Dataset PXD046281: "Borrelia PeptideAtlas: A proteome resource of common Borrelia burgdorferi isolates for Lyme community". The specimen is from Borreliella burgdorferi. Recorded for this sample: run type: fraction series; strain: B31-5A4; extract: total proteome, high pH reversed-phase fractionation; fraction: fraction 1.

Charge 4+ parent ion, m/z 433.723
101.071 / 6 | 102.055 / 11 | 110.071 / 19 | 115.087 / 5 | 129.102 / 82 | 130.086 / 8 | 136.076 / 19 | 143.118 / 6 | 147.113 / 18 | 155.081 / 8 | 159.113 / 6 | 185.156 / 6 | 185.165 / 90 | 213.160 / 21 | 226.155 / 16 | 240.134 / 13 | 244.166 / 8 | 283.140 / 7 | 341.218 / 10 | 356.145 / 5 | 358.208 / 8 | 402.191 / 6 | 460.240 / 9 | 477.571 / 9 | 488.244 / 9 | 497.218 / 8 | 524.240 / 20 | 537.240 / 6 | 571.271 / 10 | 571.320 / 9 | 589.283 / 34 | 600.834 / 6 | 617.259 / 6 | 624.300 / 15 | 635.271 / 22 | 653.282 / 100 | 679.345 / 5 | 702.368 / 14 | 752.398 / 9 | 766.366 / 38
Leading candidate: no peptide assigned
Precursor neutral mass: 1730.863 Da